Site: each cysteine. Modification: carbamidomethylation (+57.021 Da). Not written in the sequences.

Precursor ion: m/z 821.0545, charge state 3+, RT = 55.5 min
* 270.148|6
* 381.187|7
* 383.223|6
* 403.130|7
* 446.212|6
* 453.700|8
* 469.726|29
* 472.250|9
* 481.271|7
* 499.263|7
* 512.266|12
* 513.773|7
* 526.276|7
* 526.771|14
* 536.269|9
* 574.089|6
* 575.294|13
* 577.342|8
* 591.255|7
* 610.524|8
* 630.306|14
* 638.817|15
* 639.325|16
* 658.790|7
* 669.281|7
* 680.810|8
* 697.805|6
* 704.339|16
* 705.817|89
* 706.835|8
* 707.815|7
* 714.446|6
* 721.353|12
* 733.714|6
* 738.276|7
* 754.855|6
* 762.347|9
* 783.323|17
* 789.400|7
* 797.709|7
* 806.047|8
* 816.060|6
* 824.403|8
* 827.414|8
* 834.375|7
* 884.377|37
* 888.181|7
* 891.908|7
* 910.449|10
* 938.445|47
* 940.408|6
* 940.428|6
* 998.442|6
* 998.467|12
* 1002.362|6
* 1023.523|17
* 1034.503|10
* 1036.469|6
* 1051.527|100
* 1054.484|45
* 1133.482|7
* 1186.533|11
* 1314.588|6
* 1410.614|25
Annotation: 669.281: y5, 783.323: y6, 884.377: y7, 1054.484: y9, 1410.614: y12, 705.817: y12 2+, 762.347: y13 2+, 577.342: b5, 824.403: b7, 938.445: b8, 469.726: b8 2+, 1051.527: b9, 526.276: b9 2+, 638.817: b11 2+, 704.339: b12 2+, 789.400: b14 2+, 1036.469: y9-H2O, 1034.503: b9-NH3, 630.306: b11-NH3 2+, 910.449: a8, 639.325: b11 2+ M+1
Sequences that fit:
* LIHVNCSNLPQMGITNFEDMK | 0.90
Precursor error: -7.4 ppm; Bond coverage: 9 of 20; Precursor neutral mass: 2460.142 Da; Order taken from the database: L1-N5, C6-S7, P10-Q11, G13-I14, F17-K21

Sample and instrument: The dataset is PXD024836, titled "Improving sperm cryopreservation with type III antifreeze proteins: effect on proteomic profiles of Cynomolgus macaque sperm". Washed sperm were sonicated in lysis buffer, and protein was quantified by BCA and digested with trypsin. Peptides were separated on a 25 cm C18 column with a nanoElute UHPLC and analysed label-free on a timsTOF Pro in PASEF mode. Sample conditions: organism: Macaca fascicularis; material: sperm. Digest: trypsin. What were the spectra measured on? timsTOF Pro.